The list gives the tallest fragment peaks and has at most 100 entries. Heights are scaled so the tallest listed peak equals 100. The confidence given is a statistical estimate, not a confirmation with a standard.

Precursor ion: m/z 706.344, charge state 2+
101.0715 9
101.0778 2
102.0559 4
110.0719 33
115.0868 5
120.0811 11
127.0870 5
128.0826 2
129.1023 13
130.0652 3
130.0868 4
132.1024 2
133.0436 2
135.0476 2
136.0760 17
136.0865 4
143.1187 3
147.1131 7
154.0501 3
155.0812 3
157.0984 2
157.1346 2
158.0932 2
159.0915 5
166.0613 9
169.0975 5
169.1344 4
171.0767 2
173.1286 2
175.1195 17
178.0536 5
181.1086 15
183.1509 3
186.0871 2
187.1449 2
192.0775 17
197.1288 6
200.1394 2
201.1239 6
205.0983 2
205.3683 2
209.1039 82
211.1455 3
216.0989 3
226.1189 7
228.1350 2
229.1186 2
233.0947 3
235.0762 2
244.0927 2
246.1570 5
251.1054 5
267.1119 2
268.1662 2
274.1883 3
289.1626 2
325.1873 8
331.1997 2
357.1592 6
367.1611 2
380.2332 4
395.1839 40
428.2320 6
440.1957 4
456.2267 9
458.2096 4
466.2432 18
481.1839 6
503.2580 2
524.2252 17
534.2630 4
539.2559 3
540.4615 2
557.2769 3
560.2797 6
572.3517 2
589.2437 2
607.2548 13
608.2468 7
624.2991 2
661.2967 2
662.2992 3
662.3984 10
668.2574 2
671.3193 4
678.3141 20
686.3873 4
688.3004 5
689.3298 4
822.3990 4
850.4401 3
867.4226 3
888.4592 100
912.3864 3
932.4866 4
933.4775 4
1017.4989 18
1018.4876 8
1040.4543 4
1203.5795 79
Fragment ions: 175.12 = y1; 466.24 = y3; 678.31 = y5; 888.46 = y7; 1017.50 = y8; 1203.58 = y9; 209.10 = b2; 395.18 = b3; 524.23 = b4; 158.09 = y1-NH3; 661.30 = y5-NH3; 181.11 = a2; 183.15 = int(PL-CO); 211.15 = int(PL); 101.07 = imm Q; 102.06 = imm E; 110.07 = imm H; 136.08 = imm Y; 159.09 = imm W
Possible peptides:
- AHWEPLPDYQR 99%
Modifications: none
Formula: C65H90N18O18
Theoretical neutral mass: 1410.6680 Da
Explained intensity: 59%
Backbone bonds with an ion: 6 of 10
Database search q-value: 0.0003
From protein: Glyoxylate/hydroxypyruvate reductase A (ghrA, A0A7H8UJ44)
Protein positions: 124-134
Residues whose order the peaks leave open: A1-H2, P5-L6, P7-D8, Y9-Q10

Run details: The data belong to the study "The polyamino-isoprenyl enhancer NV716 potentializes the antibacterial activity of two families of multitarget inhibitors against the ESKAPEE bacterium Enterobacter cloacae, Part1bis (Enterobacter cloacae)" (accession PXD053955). The biological source of the sample is Enterobacter cloacae. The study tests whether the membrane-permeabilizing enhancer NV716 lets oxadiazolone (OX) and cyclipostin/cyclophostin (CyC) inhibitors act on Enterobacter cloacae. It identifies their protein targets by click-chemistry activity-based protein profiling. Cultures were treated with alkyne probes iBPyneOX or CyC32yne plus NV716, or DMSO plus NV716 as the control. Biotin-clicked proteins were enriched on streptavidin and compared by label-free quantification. Conditions of this sample: strain: ATCC 23355; material: cell lysate; extract: streptavidin enrichment of click-labelled proteins. Protease: trypsin. Spectrometer: Q Exactive Plus. These are deconvoluted peaks, so an ion of higher charge, the precursor included, can appear at its 1+ m/z.